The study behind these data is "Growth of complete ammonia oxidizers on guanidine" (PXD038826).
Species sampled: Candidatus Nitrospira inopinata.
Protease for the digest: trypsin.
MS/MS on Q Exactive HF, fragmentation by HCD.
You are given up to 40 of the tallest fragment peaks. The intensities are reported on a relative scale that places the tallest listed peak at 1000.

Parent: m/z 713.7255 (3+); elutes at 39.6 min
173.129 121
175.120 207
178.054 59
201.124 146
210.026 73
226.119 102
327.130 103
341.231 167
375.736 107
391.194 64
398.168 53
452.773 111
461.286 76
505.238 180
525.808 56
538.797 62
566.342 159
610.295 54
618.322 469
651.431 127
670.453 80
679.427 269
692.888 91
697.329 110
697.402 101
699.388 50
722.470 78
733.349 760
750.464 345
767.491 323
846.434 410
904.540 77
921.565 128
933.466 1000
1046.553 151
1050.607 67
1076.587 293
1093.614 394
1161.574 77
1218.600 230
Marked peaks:
y1 +R 175.120
y3 +SE 391.194
y4 +N 505.238
y5 +L 618.322
y6 +D 733.349
y7 +I 846.434
y8 +S 933.466
y9 +I 1046.553
y10 +D 1161.574
y11 +G 1218.600
b3 +ALR 341.231
b5 +PQ 566.342
b6 +I 679.427
b7 +A 750.464
b7^2+ 375.736
b8 +K[Carbamyl] 921.565
b8^2+ 461.286
b10 +GD 1093.614
b8-NH3 904.540
b8-NH3^2+ 452.773
b10-NH3 1076.587
b10-NH3^2+ 538.797
a6 651.431
a7 722.470
internal IS-CO 173.129
internal IS 201.124
internal PQ 226.119
Hits:
- ALRPQIAK[Carbamyl]GDISIDLNSER (90%)
Formula: C90H155N29O31; Mass error: +4.8 ppm; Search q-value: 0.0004; Protein: Putative Outer membrane protein, OmpA/MotB family (NITINOP_3176, A0A0S4L0I5); Protein's organism: Candidatus Nitrospira; Order not shown by the fragments: A1-R3, P4-Q5, S17-E18